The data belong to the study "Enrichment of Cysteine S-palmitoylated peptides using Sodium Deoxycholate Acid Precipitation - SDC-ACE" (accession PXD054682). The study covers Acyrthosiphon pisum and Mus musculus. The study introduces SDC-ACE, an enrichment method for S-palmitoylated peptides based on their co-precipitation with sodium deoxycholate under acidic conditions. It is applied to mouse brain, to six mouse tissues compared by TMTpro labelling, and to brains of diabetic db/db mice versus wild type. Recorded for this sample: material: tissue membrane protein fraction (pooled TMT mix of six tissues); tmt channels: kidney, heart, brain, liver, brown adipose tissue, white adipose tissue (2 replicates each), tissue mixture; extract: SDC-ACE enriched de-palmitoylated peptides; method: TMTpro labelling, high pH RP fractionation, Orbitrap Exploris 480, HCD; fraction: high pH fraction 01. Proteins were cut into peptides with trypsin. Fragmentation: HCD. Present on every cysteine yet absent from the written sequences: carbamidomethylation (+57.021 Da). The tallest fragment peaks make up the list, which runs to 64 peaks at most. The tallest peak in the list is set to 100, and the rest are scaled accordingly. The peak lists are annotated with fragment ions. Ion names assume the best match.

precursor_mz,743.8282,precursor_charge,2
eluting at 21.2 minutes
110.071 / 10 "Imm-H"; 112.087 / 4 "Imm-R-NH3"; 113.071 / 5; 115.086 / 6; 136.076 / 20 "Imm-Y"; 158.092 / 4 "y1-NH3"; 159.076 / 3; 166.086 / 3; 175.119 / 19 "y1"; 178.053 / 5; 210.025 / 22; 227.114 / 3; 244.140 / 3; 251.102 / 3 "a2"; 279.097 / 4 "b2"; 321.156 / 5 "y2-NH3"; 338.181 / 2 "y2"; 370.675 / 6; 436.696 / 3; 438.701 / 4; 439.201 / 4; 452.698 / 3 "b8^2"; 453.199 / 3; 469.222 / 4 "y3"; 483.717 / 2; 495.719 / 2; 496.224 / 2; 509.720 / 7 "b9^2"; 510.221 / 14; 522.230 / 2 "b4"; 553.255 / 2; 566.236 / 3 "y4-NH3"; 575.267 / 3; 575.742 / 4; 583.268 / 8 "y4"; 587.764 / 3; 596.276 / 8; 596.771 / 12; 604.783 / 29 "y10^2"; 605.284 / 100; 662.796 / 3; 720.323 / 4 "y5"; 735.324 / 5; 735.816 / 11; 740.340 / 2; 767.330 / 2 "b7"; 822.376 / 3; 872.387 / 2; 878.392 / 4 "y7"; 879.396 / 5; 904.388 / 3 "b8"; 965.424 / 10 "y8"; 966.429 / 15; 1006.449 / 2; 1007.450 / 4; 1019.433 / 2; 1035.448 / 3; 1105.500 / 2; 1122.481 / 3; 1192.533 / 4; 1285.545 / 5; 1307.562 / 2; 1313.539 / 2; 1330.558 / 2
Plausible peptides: {"YDSRSGTHNMYR": "99%"}
PTMs: none
Chemical formula: C61H91N21O21S
Theoretical neutral mass: 1485.6419 Da
Error: -0.0 ppm
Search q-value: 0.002
Order taken from the database: Y1-D2, S3-R4, G6-T7